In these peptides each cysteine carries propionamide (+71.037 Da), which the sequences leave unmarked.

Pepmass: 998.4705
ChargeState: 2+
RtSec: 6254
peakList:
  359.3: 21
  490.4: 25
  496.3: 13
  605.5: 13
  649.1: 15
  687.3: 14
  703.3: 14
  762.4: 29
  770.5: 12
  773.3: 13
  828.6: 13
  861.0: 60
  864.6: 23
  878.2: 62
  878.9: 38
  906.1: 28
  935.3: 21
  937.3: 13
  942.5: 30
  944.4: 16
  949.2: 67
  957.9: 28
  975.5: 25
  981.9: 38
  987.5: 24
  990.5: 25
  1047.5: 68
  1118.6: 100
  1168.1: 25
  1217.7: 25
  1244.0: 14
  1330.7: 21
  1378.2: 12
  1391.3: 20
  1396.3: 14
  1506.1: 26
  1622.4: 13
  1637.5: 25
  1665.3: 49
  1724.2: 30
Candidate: AYGENMLVAGSNLADMSPR
Chance of being right: 0.90
Other possibilities: none close
Monoisotopic mass: 1994.9190 Da | Explained intensity: 42% | From protein: inorganic diphosphatase (CPZ25_018565, A0A4P9CE84) | Position in protein: 410-428 | Taxon: Eubacterium maltosivorans | Precursor neutral mass: 1994.926 Da | Order taken from the database: A1-M6, S11-A14, S17-R19
Peak assignments: y11 (1118.6); y10 (1047.5); b9 (949.2); b8 (878.2); b7-17 (762.4); y4 (490.4); y9 (990.5); y12 (1217.7); y13 (1330.7); y3 (359.3); b6-17 (649.1); y5 (605.5)

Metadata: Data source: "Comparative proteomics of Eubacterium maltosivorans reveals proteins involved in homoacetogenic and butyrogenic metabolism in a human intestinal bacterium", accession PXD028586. Species: Eubacterium maltosivorans. Eubacterium maltosivorans, a human intestinal acetogen, was grown on lactate plus acetate, on H2/CO2, or on glucose to find proteins involved in lactate use and in the Wood-Ljungdahl pathway. Cell proteomes from each growth condition (three biological replicates each) were compared. Recorded for this sample: material: cells; time: late exponential phase. Protease: trypsin. MS instrument: LTQ Orbitrap | fragmentation: CID. Fragment tolerance: 0.5 m/z.